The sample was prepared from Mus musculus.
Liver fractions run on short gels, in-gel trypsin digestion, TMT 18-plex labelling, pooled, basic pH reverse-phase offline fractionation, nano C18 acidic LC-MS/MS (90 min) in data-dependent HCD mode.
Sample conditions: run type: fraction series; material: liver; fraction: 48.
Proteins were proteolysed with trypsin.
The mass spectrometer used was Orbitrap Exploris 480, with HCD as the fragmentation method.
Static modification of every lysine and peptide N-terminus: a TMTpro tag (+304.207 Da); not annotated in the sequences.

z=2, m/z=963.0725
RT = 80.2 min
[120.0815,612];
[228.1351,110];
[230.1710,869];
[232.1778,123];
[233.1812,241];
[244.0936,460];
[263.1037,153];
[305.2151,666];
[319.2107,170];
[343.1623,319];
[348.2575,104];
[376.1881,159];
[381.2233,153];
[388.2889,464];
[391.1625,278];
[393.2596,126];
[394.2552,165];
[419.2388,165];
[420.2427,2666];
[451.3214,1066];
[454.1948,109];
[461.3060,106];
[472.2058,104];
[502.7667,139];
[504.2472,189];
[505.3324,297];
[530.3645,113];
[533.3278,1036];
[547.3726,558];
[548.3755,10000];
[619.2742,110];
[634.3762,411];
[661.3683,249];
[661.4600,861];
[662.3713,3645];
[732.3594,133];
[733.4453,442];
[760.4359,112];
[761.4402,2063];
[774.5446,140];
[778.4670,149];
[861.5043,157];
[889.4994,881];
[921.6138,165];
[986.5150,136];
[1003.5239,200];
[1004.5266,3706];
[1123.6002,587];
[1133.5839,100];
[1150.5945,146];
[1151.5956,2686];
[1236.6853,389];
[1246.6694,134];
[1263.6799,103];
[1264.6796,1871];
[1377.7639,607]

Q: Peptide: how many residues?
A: The peptide is 11 residues long.

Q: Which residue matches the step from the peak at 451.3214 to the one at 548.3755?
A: Gap 97.0541: proline (P), residue mass 97.0528.

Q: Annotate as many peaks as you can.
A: y1 = 451.3214; y2 = 548.3755; y3 = 661.4600; y4 = 774.5446; y5 = 921.6138; y5 2+ = 461.3060; b1 = 420.2427; b2 = 533.3278; b3 = 662.3713; b4 = 761.4402; b5 = 889.4994; b6 = 1004.5266; b7 = 1151.5956; b8 = 1264.6796; b9 = 1377.7639; y2-H2O = 530.3645; b6-H2O = 986.5150; b7-H2O = 1133.5839; b8-H2O = 1246.6694; a2 = 505.3324; a3 = 634.3762; a4 = 733.4453; a5 = 861.5043; a7 = 1123.6002; a8 = 1236.6853; int. VQ = 228.1351; int. QD = 244.0936; int. DF = 263.1037; int. VQD = 343.1623; int. DFL = 376.1881; int. QDF = 391.1625; int. EVQD = 472.2058; int. QDFL = 504.2472; imm F = 120.0815; intact tag = 305.2151

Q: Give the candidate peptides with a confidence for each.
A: DIEVQDFLIPK [0.99]

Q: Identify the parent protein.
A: Cytochrome P450 2D9 (Cyp2d9, P11714), residues 384 to 394; the same sequence is also encoded elsewhere (other genes: 3).